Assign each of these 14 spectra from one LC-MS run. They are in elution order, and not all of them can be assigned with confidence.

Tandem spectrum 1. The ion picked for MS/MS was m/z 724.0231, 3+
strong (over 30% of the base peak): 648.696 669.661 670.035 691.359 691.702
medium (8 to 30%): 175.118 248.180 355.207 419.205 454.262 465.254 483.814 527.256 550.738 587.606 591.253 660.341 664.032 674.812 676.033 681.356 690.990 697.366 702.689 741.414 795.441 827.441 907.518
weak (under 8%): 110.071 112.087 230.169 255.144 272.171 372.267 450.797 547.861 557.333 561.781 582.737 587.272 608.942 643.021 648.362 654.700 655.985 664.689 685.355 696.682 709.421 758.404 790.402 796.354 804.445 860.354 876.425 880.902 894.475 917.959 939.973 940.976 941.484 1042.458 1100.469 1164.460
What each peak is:
mz,ion
175.118,y1 +R
272.171,y2 +P
419.205,y3 +M(ox)
591.253,y5 +GD
860.354,y8 +GPD
372.267,b2^2 +(tmt)-K(tmt)R
790.402,b10^2
876.425,b12^2 +GD
255.144,y2-NH3
355.207,y3-CH4SO
527.256,y5-CH4SO
796.354,y8-CH4SO
1042.458,y10-CH4SO
483.814,b5-H3PO4^2
557.333,b6-H3PO4^2
741.414,b10-H3PO4^2
827.441,b12-H3PO4^2
691.359,precursor-H3PO4^3
702.689,precursor-CH4SO^3
112.087,R-NH3 immonium
230.169,cleaved tag
Interpretation: (tmt)-K(tmt)RPGS(ph)M(ox)VGPDGDM(ox)PR [99%]

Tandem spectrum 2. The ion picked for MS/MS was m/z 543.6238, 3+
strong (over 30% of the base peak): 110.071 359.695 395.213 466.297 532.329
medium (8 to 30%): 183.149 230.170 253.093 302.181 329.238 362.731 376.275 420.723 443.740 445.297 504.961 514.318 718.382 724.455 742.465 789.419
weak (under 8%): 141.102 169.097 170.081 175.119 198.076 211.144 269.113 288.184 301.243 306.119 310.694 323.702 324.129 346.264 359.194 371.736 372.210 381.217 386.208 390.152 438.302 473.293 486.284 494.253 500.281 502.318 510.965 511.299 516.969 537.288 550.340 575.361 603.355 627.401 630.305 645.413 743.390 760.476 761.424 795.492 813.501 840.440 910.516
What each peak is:
mz,ion
376.275,y1 +K(tmt)
630.305,y3 +SS(ph)
743.390,y4 +L
840.440,y5 +P
420.723,y5^2
329.238,b1 +(tmt)-V
466.297,b2 +H
603.355,b3 +H
302.181,b3^2
718.382,b4 +D
359.695,b4^2
789.419,b5 +A
395.213,b5^2
443.740,b6^2 +P
500.281,b7^2 +L
445.297,y2-H3PO4
532.329,y3-H3PO4
645.413,y4-H3PO4
742.465,y5-H3PO4
371.736,y5-H3PO4^2
813.501,y6-H3PO4
386.208,b5-H2O^2
301.243,a1
438.302,a2
575.361,a3
761.424,a5
510.965,precursor-H3PO4^3
141.102,internal AP-CO
169.097,internal AP
183.149,internal PL-CO
211.144,internal PL
253.093,internal HD
324.129,internal HDA
390.152,internal HHD
110.071,H immonium
230.170,cleaved tag
511.299,precursor-H3PO4^3 13C
Interpretation: (tmt)-VHHDAPLSS(ph)K(tmt) [85%] or (tmt)-VHHDAPLS(ph)SK(tmt) [10%]

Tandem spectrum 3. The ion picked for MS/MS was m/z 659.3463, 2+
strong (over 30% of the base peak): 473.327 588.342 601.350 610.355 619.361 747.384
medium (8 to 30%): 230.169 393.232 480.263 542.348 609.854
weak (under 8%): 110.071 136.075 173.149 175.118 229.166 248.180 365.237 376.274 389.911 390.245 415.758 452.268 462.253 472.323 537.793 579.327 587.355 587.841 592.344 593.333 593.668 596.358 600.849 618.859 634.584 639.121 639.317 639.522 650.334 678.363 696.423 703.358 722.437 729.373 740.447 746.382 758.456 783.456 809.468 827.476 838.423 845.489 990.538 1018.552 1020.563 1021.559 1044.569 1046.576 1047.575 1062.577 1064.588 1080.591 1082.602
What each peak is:
mz,ion
376.274,y1 +K(tmt)
473.327,y2 +P
838.423,y5 +PTS(ph)
393.232,b1 +(tmt)-Y
480.263,b2 +S
678.363,b4 +PT
542.348,y3-H3PO4
740.447,y5-H3PO4
827.476,y6-H3PO4
462.253,b2-H2O
747.384,b5-H3PO4
365.237,a1
452.268,a2
610.355,precursor-H3PO4^2
650.334,precursor-H2O^2
136.075,Y immonium
230.169,cleaved tag
Interpretation: (tmt)-YSPTS(ph)PK(tmt) [95%]

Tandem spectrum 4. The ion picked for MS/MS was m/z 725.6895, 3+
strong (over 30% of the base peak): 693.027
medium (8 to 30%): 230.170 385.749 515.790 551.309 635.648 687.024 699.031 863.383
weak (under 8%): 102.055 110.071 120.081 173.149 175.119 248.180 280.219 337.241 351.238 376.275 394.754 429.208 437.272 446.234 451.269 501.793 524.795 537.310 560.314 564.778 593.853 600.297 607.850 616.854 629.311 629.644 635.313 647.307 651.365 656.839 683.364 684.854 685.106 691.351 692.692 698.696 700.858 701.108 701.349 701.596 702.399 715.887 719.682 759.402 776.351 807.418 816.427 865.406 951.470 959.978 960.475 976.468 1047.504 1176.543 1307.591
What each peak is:
mz,ion
175.119,y1 +R
446.234,y4 +PSS
647.307,y6 +SN
776.351,y7 +E
863.383,y8 +S
976.468,y9 +L
1047.504,y10 +A
1176.543,y11 +E
1307.591,y12 +M
351.238,b3^2 +(tmt)-K(tmt)GG
564.778,b6^2 +S(ph)ME
600.297,b7^2 +A
656.839,b8^2 +L
865.406,b12^2
429.208,y4-NH3
385.749,b4-H3PO4^2
451.269,b5-H3PO4^2
515.790,b6-H3PO4^2
551.309,b7-H3PO4^2
607.850,b8-H3PO4^2
651.365,b9-H3PO4^2
691.351,b9-H2O^2
715.887,b10-H3PO4^2
759.402,b11-H3PO4^2
816.427,b12-H3PO4^2
693.027,precursor-H3PO4^3
719.682,precursor-H2O^3
102.055,E immonium
230.170,cleaved tag
Interpretation: (tmt)-K(tmt)GGS(ph)MEALSESNPSSR [99%]

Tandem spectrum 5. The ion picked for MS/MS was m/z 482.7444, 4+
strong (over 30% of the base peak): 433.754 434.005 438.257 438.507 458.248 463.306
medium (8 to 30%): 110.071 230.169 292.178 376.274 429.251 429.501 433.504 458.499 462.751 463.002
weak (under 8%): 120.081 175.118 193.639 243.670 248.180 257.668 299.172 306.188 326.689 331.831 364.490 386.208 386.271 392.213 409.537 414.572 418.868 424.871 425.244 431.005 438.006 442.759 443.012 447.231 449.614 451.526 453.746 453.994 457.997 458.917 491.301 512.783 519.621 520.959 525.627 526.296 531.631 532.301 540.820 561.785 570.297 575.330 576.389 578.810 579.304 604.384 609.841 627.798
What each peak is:
mz,ion
376.274,y1 +K(tmt)
463.306,y2 +S
576.389,y3 +L
540.820,y7^2
386.271,b1 +(tmt)-R
193.639,b1^2
257.668,b2^2 +Q
364.490,b6^3
451.526,b8^3 +FN
532.301,y7-NH3^2
575.330,y8-H3PO4^2
292.178,b3-H3PO4^2
627.798,b8-H3PO4^2
458.248,precursor-H3PO4^4
120.081,F immonium
230.169,cleaved tag
458.499,precursor-H3PO4^4 13C
Interpretation: (tmt)-RQS(ph)S(ph)SRFNLSK(tmt) [60%] or (tmt)-RQS(ph)SS(ph)RFNLSK(tmt) [40%]

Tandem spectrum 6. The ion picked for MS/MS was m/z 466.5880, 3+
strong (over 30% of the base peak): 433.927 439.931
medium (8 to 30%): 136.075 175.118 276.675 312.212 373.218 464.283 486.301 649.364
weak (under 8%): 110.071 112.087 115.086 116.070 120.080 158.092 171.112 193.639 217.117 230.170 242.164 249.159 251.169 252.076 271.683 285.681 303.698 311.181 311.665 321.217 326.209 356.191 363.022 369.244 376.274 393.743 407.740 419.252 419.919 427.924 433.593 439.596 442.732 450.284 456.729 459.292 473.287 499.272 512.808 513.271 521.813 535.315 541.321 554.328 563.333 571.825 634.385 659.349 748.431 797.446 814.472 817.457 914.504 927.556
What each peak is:
mz,ion
175.118,y1 +R
373.218,y3 +PT
486.301,y4 +L
649.364,y5 +Y
748.431,y6 +V
193.639,b1^2 +(tmt)-R
242.164,b2^2 +P
456.729,b5^2 +S(ph)VY
513.271,b6^2 +L
158.092,y1-NH3
356.191,y3-NH3
817.457,y7-H3PO4
914.504,y8-H3PO4
276.675,b3-H3PO4^2
326.209,b4-H3PO4^2
814.472,b5-H3PO4
407.740,b5-H3PO4^2
927.556,b6-H3PO4
464.283,b6-H3PO4^2
512.808,b7-H3PO4^2
563.333,b8-H3PO4^2
433.927,precursor-H3PO4^3
112.087,R-NH3 immonium
136.075,Y immonium
230.170,cleaved tag
Interpretation: (tmt)-RPS(ph)VYLPTR [99%]

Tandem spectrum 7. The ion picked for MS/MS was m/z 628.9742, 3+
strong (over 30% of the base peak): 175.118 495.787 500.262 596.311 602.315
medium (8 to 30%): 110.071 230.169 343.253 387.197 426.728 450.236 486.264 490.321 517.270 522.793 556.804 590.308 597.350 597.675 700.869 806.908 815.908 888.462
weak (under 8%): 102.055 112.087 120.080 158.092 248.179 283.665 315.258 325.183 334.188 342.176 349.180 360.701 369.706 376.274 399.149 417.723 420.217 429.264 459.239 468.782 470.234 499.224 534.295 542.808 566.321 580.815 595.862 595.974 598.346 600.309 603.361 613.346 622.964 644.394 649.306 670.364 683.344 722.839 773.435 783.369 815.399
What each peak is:
mz,ion
175.118,y1 +R
387.197,y3 +PD
499.224,y8^2
343.253,b1 +(tmt)-I
490.321,b2 +F
644.394,b4 +PG
773.435,b5 +E
888.462,b6 +D
158.092,y1-NH3
470.234,y4-H3PO4
450.236,y8-H3PO4^2
649.306,y12-H3PO4^2
722.839,y13-H3PO4^2
700.869,b11-H3PO4^2
806.908,b13-H3PO4^2
315.258,a1
596.311,precursor-H3PO4^3
622.964,precursor-H2O^3
399.149,internal PGED
102.055,E immonium
112.087,R-NH3 immonium
120.080,F immonium
230.169,cleaved tag
Interpretation: (tmt)-IFPGEDVSSRT(ph)PDR [80%] or (tmt)-IFPGEDVS(ph)SRTPDR [10%] or (tmt)-IFPGEDVSS(ph)RTPDR [10%]

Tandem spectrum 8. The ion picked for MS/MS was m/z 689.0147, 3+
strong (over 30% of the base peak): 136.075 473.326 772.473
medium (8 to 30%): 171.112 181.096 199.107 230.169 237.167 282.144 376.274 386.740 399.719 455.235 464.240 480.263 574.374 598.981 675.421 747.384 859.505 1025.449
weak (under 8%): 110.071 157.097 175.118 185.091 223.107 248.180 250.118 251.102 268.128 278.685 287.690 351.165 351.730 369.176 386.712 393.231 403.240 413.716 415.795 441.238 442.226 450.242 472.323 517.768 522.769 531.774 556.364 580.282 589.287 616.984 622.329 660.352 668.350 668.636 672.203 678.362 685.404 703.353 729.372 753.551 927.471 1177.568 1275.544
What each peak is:
mz,ion
376.274,y1 +K(tmt)
473.326,y2 +P
237.167,y2^2
574.374,y3 +T
287.690,y3^2
675.421,y4 +T
772.473,y5 +P
386.740,y5^2
859.505,y6 +S
393.231,b1 +(tmt)-Y
480.263,b2 +S
678.362,b4 +PT
556.364,y3-H2O
278.685,y3-H2O^2
660.352,b4-H2O
747.384,b5-H3PO4
1025.449,b7-H2O
1275.544,b9-H2O
157.097,internal SP-CO
171.112,internal PT-CO
181.096,internal PT-H2O
185.091,internal SP
199.107,internal PT
223.107,internal YS-CO
251.102,internal YS
136.075,Y immonium
230.169,cleaved tag
Interpretation: (tmt)-YSPTS(ph)PTYSPTTPK(tmt) [98%]

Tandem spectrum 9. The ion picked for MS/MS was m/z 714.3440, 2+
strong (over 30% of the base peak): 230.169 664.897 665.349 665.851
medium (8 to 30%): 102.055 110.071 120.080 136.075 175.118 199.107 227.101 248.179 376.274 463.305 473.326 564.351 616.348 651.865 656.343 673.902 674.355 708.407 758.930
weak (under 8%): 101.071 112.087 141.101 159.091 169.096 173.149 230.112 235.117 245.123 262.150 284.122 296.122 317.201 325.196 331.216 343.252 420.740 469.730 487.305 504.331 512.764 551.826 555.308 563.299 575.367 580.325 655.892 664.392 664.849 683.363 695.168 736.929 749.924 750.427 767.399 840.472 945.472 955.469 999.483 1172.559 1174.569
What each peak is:
mz,ion
175.118,y1 +R
262.150,y2 +S
767.399,y7
331.216,b1 +(tmt)-T
245.123,y2-NH3
999.483,y9-H3PO4
563.299,b3-H3PO4
955.469,b7-H3PO4
665.349,precursor-H3PO4^2
112.087,R-NH3 immonium
120.080,F immonium
136.075,Y immonium
230.169,cleaved tag
665.851,precursor-H3PO4^2 13C
Interpretation: (tmt)-TYS(ph)FSSAISR [95%]

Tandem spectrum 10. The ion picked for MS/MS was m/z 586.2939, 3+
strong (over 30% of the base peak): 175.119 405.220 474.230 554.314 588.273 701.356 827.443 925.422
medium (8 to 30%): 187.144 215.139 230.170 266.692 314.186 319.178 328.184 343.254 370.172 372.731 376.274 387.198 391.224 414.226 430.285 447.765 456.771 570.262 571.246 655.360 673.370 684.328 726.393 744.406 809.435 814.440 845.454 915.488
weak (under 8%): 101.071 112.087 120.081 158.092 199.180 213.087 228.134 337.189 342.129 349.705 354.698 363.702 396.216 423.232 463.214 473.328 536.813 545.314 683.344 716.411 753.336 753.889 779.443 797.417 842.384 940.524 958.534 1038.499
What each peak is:
mz,ion
175.119,y1 +R
387.198,y3 +PD
474.230,y4 +S
588.273,y5 +N
701.356,y6 +L
814.440,y7 +L
915.488,y8 +T
343.254,b1 +(tmt)-L
430.285,b2 +S
842.384,b6
158.092,y1-NH3
370.172,y3-NH3
570.262,y5-H2O
571.246,y5-NH3
683.344,y6-H2O
797.417,y7-NH3
673.370,b5-H3PO4
753.336,b5-H2O
744.406,b6-H3PO4
845.454,b7-H3PO4
925.422,b7-H2O
958.534,b8-H3PO4
1038.499,b8-H2O
187.144,internal TL-CO
213.087,internal PD
215.139,internal TL
228.134,internal LN
112.087,R-NH3 immonium
230.170,cleaved tag
Interpretation: (tmt)-LSS(ph)SSATLLNSPDR [40%] or (tmt)-LSSSS(ph)ATLLNSPDR [40%] or (tmt)-LSSS(ph)SATLLNSPDR [10%]

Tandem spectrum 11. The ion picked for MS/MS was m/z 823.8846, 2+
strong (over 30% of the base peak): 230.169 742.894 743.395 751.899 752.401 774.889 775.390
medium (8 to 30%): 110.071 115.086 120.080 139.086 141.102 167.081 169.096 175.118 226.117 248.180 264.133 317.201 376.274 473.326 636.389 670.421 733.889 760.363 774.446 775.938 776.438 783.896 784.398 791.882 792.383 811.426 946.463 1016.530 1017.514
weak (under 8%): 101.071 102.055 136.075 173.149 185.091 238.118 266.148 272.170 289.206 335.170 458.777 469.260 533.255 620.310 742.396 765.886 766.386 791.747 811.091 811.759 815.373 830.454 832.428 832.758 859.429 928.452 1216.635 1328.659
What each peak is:
mz,ion
175.118,y1 +R
670.421,y6
830.454,y7 +C(cam)
1016.530,y8 +W
317.201,b1 +(tmt)-S
533.255,b3-H3PO4
289.206,a1
774.889,precursor-H3PO4^2
791.882,precursor-CH4SO^2
815.373,precursor-NH3^2
230.169,cleaved tag
775.390,precursor-H3PO4^2 13C
792.383,precursor-CH4SO^2 13C
Interpretation: (tmt)-SM(ox)S(ph)WC(cam)PSVVLR [85%]

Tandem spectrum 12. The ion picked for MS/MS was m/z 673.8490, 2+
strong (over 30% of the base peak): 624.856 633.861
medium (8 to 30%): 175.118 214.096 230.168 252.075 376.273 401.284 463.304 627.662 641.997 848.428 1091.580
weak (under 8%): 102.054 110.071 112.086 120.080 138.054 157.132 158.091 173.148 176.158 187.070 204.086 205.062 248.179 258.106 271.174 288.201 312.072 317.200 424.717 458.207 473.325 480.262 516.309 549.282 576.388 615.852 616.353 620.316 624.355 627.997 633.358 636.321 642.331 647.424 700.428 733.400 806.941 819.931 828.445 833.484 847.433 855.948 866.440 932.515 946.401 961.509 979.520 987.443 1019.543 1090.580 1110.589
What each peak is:
mz,ion
175.118,y1 +R
288.201,y2 +I
401.284,y3 +L
516.309,y4 +D
700.428,y6 +AI
317.200,b1 +(tmt)-S
480.262,b2 +Y
946.401,b6
158.091,y1-NH3
271.174,y2-NH3
932.515,y8-H3PO4
549.282,b3-H3PO4
620.316,b4-H3PO4
733.400,b5-H3PO4
848.428,b6-H3PO4
961.509,b7-H3PO4
624.856,precursor-H3PO4^2
112.086,R-NH3 immonium
230.168,cleaved tag
Interpretation: (tmt)-SYS(ph)AIDLIR [85%] or (tmt)-SYS(ph)ALDLLR [10%]

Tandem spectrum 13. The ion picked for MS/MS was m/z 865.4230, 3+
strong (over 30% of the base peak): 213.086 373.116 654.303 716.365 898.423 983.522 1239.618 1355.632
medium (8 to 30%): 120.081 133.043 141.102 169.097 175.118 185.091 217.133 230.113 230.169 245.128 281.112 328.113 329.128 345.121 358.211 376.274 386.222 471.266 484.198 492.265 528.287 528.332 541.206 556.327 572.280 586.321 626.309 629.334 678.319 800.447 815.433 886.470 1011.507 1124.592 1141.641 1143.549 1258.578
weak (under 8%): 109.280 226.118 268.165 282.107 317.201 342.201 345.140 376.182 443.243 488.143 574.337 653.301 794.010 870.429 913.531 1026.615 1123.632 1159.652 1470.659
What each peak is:
mz,ion
175.118,y1 +R
471.266,y4 +PAQ
528.287,y5 +G
629.334,y6 +T
716.365,y7 +S
815.433,y8 +V
886.470,y9 +A
983.522,y10 +P
492.265,y10^2
1143.549,y11 +C(cam)
572.280,y11^2
1258.578,y12 +D
1355.632,y13 +P
678.319,y13^2
1470.659,y14 +D
317.201,b1 +(tmt)-S
484.198,b2 +S(ph)
654.303,b4 +GL
898.423,b6 +PF
1011.507,b7 +L
1124.592,b8 +L
1239.618,b9 +D
386.222,b2-H3PO4
443.243,b3-H3PO4
556.327,b4-H3PO4
800.447,b6-H3PO4
913.531,b7-H3PO4
1026.615,b8-H3PO4
1141.641,b9-H3PO4
626.309,a4
870.429,a6
141.102,internal PA-CO
169.097,internal PA
185.091,internal DP-CO
213.086,internal DP
217.133,internal PF-CO
226.118,internal GPA
245.128,internal PF
268.165,internal GLP
328.113,internal DPD
329.128,internal C(cam)PA
342.201,internal LLD
358.211,internal LPF
373.116,internal PDC(cam)
488.143,internal DPDC(cam)
541.206,internal PDC(cam)PA
586.321,internal PFLLD
120.081,F immonium
133.043,C(cam) immonium
230.169,cleaved tag
Interpretation: (tmt)-SS(ph)GLPFLLDPDC(cam)PAVSTGPAQR [95%]

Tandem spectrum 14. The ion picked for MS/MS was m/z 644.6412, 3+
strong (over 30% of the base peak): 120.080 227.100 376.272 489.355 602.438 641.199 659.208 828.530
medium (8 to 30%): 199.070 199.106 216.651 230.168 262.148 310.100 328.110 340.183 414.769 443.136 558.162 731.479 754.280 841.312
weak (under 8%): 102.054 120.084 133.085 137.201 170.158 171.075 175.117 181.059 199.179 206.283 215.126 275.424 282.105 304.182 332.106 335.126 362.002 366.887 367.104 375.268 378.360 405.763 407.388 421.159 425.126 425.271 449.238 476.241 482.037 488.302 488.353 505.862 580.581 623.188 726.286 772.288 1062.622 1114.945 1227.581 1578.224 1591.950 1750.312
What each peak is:
mz,ion
376.272,y1 +K(tmt)
489.355,y2 +I
602.438,y3 +L
731.479,y4 +E
828.530,y5 +P
414.769,y5^2
488.302,y6^2 +F
1062.622,y7 +S
405.763,y5-H2O^2
199.070,b2-H3PO4
328.110,b3-H3PO4
443.136,b4-H3PO4
558.162,b5-H3PO4
659.208,b6-H3PO4
772.288,b7-H3PO4
102.054,a1
199.106,internal PE-CO
227.100,internal PE
332.106,internal DDT
340.183,internal PEL
449.238,internal TISF
120.080,F immonium
230.168,cleaved tag
Interpretation: (ac)-SS(ph)EDDTISFPELIK(tmt) [65%] or (ac)-S(ph)SEDDTISFPELIK(tmt) [35%]

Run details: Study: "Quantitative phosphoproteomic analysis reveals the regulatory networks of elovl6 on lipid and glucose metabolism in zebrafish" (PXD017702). The analysed material came from Danio rerio. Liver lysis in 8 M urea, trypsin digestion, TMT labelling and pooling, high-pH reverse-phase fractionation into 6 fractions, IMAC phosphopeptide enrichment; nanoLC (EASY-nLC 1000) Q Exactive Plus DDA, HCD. Enzyme used for proteolysis: trypsin. MS2 spectra: HCD, acquired on Q Exactive Plus.